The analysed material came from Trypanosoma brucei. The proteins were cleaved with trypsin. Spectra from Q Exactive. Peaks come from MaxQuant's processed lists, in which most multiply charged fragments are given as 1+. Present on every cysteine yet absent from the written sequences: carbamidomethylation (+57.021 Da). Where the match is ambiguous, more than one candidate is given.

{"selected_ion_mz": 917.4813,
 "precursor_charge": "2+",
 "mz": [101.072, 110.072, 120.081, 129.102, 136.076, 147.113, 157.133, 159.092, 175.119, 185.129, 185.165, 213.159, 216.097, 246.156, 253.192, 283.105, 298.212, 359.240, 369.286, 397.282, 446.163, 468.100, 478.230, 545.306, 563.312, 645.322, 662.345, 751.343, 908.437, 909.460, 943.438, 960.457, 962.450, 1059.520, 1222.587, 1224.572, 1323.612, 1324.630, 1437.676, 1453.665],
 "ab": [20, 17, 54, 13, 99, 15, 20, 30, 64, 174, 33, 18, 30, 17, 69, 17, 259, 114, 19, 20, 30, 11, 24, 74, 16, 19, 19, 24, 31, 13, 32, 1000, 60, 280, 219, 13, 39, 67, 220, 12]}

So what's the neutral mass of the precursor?
The expression (m/z − 1.00728) × 2 evaluates to 1832.948 Da.

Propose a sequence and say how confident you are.
LALVNTYVPNSGMDLAR (very strong, 99%)

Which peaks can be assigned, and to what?
Y immonium: 136.076
a_2: 157.133
y_1: 175.119
b_2: 185.129
internal LV-CO: 185.165
internal LV: 213.159
internal NT: 216.097
y_2: 246.156
b_3: 298.212
y_3: 359.240
a_4: 369.286
b_4: 397.282
internal VNTY: 478.230
y_9-NH3: 943.438
y_9: 960.457
y_10: 1059.520
y_11: 1222.587
y_13: 1437.676